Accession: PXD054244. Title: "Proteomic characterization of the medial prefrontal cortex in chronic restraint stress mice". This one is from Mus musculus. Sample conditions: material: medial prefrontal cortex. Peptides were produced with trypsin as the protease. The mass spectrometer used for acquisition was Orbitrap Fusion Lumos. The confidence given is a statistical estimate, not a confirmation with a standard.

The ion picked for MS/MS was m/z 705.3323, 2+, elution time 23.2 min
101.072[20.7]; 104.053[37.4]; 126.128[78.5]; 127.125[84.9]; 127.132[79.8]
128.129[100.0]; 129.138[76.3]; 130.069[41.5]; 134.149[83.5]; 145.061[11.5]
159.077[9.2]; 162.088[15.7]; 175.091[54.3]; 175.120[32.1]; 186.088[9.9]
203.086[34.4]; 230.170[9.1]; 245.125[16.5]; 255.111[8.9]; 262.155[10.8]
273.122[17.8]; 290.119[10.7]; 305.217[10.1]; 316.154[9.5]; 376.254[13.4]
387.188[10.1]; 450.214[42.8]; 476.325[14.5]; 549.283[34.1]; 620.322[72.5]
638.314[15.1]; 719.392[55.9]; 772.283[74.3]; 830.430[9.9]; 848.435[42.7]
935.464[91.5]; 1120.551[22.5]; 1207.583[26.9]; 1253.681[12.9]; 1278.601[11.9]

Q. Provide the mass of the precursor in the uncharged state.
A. (m/z − 1.00728) × 2 = 1408.650 Da.

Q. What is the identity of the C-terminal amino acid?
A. Arginine, symbol R.

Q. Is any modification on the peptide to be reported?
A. The answer is no.

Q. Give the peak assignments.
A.
- 101.072: Q immonium
- 104.053: M immonium
- 145.061: int. SG
- 159.077: int. AS
- 175.091: a2
- 175.120: y1
- 186.088: int. GQ
- 203.086: b2
- 245.125: y2-NH3
- 255.111: int. SGQ-H2O
- 262.155: y2
- 273.122: int. SGQ
- 290.119: b3
- 316.154: int. SEV
- 387.188: int. SEVA
- 450.214: y4
- 549.283: y5
- 620.322: y6
- 719.392: y7
- 830.430: y8-H2O
- 848.435: y8
- 935.464: y9
- 1120.551: y11
- 1207.583: y12
- 1278.601: y13

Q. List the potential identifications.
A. MASGQSEVAVGMSR
Certainty: firm, 99%

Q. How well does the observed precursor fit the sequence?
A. The theoretical m/z is 705.3292, which gives an error of +4.4 ppm.